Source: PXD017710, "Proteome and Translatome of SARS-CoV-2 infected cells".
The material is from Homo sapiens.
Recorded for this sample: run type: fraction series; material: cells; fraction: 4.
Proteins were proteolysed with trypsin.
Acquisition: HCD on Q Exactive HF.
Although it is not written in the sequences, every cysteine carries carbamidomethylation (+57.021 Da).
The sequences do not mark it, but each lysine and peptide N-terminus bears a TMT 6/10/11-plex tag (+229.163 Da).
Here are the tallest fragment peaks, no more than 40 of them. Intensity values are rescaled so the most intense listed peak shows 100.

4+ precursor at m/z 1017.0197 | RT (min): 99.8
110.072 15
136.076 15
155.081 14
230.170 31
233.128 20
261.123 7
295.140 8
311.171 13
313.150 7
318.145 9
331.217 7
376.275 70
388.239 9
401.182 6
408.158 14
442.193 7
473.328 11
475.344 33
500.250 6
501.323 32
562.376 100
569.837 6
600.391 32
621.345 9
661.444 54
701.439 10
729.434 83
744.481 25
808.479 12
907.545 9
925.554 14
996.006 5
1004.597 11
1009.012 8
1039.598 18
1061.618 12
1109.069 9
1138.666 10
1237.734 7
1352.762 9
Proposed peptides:
1. TGLVEPVNVVDNGDGTHTVTYTPSQEGPYM(ox)VSVK [high, 90%]
Mods: oxidation on M30
Error: +1.1 ppm
Share of listed intensity explained: 96%
Cleavages seen: 15 of 33
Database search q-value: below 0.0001
Protein match: Isoform 8 of Filamin-B (FLNB, O75369-8)
Location: 1494-1527
Ion assignments: 562.38 is y3+ | 729.43 is b5+ | 376.28 is y1+ | 661.44 is y4+ | 475.34 is y2+ | 600.39 is b4+ | 501.32 is b3+ | 230.17 is cleaved tag | 744.48 is y5-CH4SO+ | 233.13 is PY-CO internal | 1039.60 is b8+ | 110.07 is H immonium | 136.08 is Y immonium | 408.16 is PYM(ox) internal | 925.55 is b7+ | 155.08 is GP internal | 311.17 is PVN internal | 808.48 is y5+ | 1061.62 is y8-CH4SO+ | 473.33 is a3+ | 1004.60 is y7-CH4SO+ | 701.44 is a5+ | 1138.67 is b9+ | 388.24 is b2+ | 1352.76 is b11+ | 907.55 is b7-H2O+ | 1109.07 is b20-H2O++ | 318.15 is GPY internal | 1009.01 is b18-H2O++ | 295.14 is PSQ-H2O internal | 261.12 is PY internal | 442.19 is PSQE internal | 1237.73 is b10+ | 313.15 is PSQ internal | 331.22 is b1+